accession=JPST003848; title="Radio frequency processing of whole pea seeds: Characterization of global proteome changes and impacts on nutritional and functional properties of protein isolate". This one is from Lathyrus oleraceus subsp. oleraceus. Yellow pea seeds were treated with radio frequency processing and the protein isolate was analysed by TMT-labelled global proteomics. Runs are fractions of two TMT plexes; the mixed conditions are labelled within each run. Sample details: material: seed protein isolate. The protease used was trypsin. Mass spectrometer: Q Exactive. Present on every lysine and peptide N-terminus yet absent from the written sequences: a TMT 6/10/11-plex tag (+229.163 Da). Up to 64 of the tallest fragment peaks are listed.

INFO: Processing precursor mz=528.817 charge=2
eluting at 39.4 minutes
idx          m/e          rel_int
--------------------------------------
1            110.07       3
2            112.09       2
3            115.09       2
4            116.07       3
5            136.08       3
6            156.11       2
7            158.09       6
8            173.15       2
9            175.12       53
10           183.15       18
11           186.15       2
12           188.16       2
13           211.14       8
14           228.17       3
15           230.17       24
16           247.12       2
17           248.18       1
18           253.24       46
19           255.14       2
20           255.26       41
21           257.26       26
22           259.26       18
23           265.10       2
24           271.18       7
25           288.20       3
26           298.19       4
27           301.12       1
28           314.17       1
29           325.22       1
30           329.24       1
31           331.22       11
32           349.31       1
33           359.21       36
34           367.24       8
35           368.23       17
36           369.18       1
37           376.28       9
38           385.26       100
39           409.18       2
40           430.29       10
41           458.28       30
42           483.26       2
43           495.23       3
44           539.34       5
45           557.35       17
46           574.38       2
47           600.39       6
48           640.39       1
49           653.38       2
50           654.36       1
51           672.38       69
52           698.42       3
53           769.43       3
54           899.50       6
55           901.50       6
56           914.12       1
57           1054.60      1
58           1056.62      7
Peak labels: 175.12 -> y1 +R; 288.20 -> y2 +I; 385.26 -> y3 +P; 698.42 -> y6 +VVD; 359.21 -> b1 +E; 458.28 -> b2 +V; 557.35 -> b3 +V; 672.38 -> b4 +D; 769.43 -> b5 +P; 158.09 -> y1-NH3; 271.18 -> y2-NH3; 367.24 -> y3-H2O; 368.23 -> y3-NH3; 483.26 -> y4-NH3; 539.34 -> b3-H2O; 654.36 -> b4-H2O; 331.22 -> a1; 430.29 -> a2; 1056.62 -> p; 183.15 -> int. PI-CO; 211.14 -> int. PI; 314.17 -> int. VVD; 112.09 -> immonium R-NH3; 230.17 -> tag ion
Best hit: EVVDPIR, probability 99%
Chemical formula: C44[13C]4H82N11[15N]O14; Share of listed intensity explained: 68%; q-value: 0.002; Precursor neutral mass: 1055.619 Da